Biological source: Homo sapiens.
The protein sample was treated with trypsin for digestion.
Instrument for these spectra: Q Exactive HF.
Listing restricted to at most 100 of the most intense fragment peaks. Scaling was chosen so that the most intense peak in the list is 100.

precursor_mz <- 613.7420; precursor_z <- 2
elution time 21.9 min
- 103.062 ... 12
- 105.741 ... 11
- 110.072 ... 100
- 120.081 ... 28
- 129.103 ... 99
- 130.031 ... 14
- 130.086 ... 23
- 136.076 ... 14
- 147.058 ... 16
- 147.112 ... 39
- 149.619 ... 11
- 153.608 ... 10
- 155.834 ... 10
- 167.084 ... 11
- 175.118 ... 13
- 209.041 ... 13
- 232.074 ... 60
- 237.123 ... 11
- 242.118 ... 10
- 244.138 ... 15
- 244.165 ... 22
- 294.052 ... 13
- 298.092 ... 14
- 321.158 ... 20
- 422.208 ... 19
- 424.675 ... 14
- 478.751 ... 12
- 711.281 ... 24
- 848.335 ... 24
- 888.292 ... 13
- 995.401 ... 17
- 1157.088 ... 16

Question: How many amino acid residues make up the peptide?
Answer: Its length is 9 residues.

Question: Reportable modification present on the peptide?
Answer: Yes, it bears carbamidomethylation on C2, carbamidomethylation on C5 and propionamide on C8.

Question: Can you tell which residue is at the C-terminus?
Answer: That is lysine (K).

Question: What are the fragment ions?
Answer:
110.07 imm(H)
120.08 imm(F)
129.10 y1-H2O
130.09 y1-NH3
147.11 y1
232.07 b2
321.16 y2
422.21 y3
424.68 y6(2+)
711.28 y5
848.34 y6
995.40 y7

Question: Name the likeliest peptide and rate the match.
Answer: AC[Carbamidomethyl]FHC[Carbamidomethyl]ETC[Propionamide]K [highly likely, 90%]